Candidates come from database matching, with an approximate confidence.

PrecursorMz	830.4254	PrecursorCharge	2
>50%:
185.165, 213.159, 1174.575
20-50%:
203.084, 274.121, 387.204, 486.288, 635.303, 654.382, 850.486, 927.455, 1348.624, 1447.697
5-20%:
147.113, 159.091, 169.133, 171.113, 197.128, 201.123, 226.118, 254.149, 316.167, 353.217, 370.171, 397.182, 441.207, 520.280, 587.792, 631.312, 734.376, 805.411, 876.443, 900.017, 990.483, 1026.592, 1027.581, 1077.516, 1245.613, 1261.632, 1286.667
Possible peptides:
1. VLVCAPSNAAVDELMK (prob. 0.99)
PTMs: none; Theoretical neutral mass: 1658.8372 Da; Error: -0.6 ppm; Bonds covered: 12 of 15; Measured neutral mass: 1658.836 Da; Residues whose order the peaks leave open: V1-L2, E13-M15
What each peak is:
147.113: y1
171.113: int. AV
185.165: a2
203.084: int. VC
213.159: b2
274.121: int. VCA
316.167: int. LVC
370.171: int. APSN
387.204: int. LVCA
441.207: int. PSNAA
520.280: y4
587.792: y11 2+
635.303: y5
734.376: y6
805.411: y7
876.443: y8
990.483: y9
1077.516: y10
1174.575: y11
1245.613: y12
1348.624: y13
1447.697: y14

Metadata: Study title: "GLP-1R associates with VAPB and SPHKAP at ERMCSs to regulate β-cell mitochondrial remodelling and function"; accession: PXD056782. The sample was sourced from Rattus norvegicus. Sample conditions: material: beta cell line (insulinoma cells); extract: anti-FLAG co-immunoprecipitate, on-bead tryptic digest. The digestion used trypsin. Instrument and fragmentation method: Q Exactive, HCD.